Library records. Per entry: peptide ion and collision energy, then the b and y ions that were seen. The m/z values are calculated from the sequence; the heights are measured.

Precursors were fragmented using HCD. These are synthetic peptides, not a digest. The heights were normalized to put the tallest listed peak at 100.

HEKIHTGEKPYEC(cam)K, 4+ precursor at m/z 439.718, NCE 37
147.113|26 [y1]
267.109|64 [b2]
307.143|100 [y2]
323.177|31 [b5++]
348.655|26 [y5++]
373.701|6 [b6++]
386.540|2 [b10+++]
395.204|16 [b3]
402.212|9 [b7++]
412.702|5 [y6++]
436.186|22 [y3]
440.895|2 [b11+++]
466.733|19 [b8++]
483.909|2 [b12+++]
505.734|2 [y8++]
508.288|24 [b4]
530.780|6 [b9++]
556.258|5 [y9++]
599.249|50 [y4]
624.788|2 [y10++]
645.347|5 [b5]
696.302|47 [y5]
746.394|1 [b6]
803.416|1 [b7]
805.375|3 [b13++]
824.397|5 [y6]
932.458|3 [b8]
1010.461|2 [y8]
1111.509|1 [y9]

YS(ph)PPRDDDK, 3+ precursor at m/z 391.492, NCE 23
147.113|10 [y1]
262.140|37 [y2]
331.069|19 [b2]
373.177|9 [y6++]
377.167|3 [y3]
421.704|100 [y7++]
505.203|28 [y8++]
513.682|1 [b8++]
745.348|6 [y6]

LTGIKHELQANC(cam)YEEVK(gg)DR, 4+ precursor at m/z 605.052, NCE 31
175.119|21 [y1]
215.139|24 [b2]
266.646|3 [y3++]
272.160|3 [b3]
290.146|24 [y2]
316.180|12 [y4++]
385.245|4 [b4]
390.224|7 [b7++]
402.559|14 [b11+++]
446.766|6 [b8++]
455.903|7 [b12+++]
510.795|9 [b9++]
526.754|4 [y7++]
532.284|85 [y3]
546.314|20 [b10++]
596.286|4 [b15+++]
603.336|54 [b11++]
606.769|7 [y8++]
631.352|78 [y4]
663.791|5 [y9++]
683.351|75 [b12++]
699.309|3 [y10++]
716.016|5 [y16+++]
735.024|11 [y17+++]
760.395|100 [y5]
764.882|18 [b13++]
768.706|14 [y18+++]
779.441|9 [b7]
819.881|3 [y12++]
829.404|26 [b14++]
889.437|80 [y6]
892.525|6 [b8]
893.925|11 [b15++]
952.931|4 [y14++]
1020.584|5 [b9]
1052.501|18 [y7]
1091.621|3 [b10]
1205.664|3 [b11]
1212.531|5 [y8]

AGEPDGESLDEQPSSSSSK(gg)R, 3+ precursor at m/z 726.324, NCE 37
129.066|17 [b2]
175.119|8 [y1]
258.108|9 [b3]
417.257|2 [y2]
470.188|2 [b5]
475.239|19 [y8++]
504.289|7 [y3]
527.210|2 [b6]
591.321|15 [y4]
656.252|6 [b7]
678.353|19 [y5]
743.284|3 [b8]
765.385|34 [y6]
852.417|36 [y7]
856.368|2 [b9]
949.470|100 [y8]
960.432|2 [y17++]
971.395|10 [b10]
1077.528|6 [y9]
1100.438|2 [b11]
1206.571|5 [y10]
1228.496|1 [b12]
1321.598|6 [y11]
1434.682|1 [y12]
1521.714|2 [y13]

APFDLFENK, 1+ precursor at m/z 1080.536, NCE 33
169.097|14 [b2]
261.156|52 [y2]
316.166|12 [b3]
390.198|25 [y3]
431.193|100 [b4]
537.267|77 [y4]
544.277|73 [b5]
650.351|44 [y5]
691.345|33 [b6]
765.378|19 [y6]
820.388|29 [b7]
912.446|11 [y7]
934.430|12 [b8]
1009.499|24 [y8]

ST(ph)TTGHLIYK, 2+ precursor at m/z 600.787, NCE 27
147.113|50 [y1]
269.053|16 [b2]
310.176|100 [y2]
423.260|28 [y3]
466.764|56 [y8++]
673.403|19 [y5]
730.425|50 [y6]
831.472|74 [y7]
891.397|18 [b8]
932.520|53 [y8]
1054.460|6 [b9]